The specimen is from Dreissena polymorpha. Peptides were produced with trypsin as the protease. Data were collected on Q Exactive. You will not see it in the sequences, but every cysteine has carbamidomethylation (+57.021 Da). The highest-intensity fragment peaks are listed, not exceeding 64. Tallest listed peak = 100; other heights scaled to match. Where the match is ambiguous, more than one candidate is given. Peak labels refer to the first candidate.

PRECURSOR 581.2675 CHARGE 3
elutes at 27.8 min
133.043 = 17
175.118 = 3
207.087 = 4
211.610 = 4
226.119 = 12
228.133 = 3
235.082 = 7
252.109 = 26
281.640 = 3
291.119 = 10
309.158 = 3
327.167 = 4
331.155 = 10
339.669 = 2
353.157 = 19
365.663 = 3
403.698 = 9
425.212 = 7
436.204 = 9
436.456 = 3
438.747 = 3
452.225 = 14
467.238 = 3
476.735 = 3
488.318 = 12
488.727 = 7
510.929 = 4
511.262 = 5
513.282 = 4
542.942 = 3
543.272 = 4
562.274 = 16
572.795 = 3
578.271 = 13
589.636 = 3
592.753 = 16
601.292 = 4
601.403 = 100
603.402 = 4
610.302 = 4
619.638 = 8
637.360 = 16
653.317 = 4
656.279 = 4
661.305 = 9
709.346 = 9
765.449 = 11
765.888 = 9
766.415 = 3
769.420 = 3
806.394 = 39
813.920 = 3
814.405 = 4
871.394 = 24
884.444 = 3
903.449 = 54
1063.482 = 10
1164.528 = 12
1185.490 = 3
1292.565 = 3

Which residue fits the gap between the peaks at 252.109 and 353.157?
The observed gap, 101.048, agrees with the residue mass of threonine (T), 101.048.

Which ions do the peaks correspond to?
- imm. C(cam), 133.043
- y1, 175.118
- int(PQ), 226.119
- b2-NH3, 235.082
- b2, 252.109
- y4 2+, 281.640
- int(TPQ-H2O), 309.158
- int(TPQ), 327.167
- b6-H2O 2+, 331.155
- b3, 353.157
- y6 2+, 403.698
- y3, 425.212
- y7 2+, 452.225
- y4, 562.274
- b5, 578.271
- b6-H2O, 661.305
- y5, 709.346
- y6, 806.394
- p 2+, 871.394
- y7, 903.449
- y8, 1063.482
- y9, 1164.528
- y10, 1292.565

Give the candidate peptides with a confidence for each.
1. HNTPQTCPPFHYSR (99%)

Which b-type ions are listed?
b2, b3 and b5.

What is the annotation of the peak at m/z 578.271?
At m/z 578.271 the ion is b5, which denotes the first 5 residues (HNTPQ), charge 1+.

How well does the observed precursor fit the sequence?
That is an error of +0.9 ppm, since the calculated m/z is 581.2670.